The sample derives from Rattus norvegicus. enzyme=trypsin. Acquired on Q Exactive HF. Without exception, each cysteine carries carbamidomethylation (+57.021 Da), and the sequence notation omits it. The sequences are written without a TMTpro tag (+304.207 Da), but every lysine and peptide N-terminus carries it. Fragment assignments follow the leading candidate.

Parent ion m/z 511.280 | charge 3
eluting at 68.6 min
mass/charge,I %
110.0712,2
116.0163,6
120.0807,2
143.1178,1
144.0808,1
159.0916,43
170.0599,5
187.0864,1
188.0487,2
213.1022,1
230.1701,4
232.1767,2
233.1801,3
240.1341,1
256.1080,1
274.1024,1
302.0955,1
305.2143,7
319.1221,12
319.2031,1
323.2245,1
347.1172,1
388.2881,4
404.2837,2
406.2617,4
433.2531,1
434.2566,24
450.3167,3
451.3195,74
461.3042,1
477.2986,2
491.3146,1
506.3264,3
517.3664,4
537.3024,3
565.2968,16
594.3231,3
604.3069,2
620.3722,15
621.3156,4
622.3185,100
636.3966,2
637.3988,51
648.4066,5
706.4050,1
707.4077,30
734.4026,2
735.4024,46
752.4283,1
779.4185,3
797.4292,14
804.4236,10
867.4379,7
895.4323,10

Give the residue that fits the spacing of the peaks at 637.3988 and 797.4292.
A difference of 160.0304 is observed; it matches cysteine (C) with carbamidomethylation, residue mass 160.0306.

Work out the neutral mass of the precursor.
Neutral mass: 1530.818 Da; formula: (m/z − 1.00728) × 3.

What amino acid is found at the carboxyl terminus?
That is lysine (K).

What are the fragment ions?
y1 +K 451.3195; y2 +W 637.3988; y2++ 319.2031; y3 +C 797.4292; b1 +E 434.2566; b2 +M 565.2968; b3 +G 622.3185; b4 +L 735.4024; b5 +C 895.4323; y2-NH3 620.3722; y3-H2O 779.4185; b3-H2O 604.3069; a1 406.2617; a2 537.3024; a3 594.3231; a4 707.4077; a5 867.4379; internal CW-CO 319.1221; internal CW 347.1172; immonium W 159.0916; whole tag 305.2143

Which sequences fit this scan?
EMGLCWK
Posterior probability: 0.99

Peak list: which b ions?
b1, b2, b3, b4 and b5.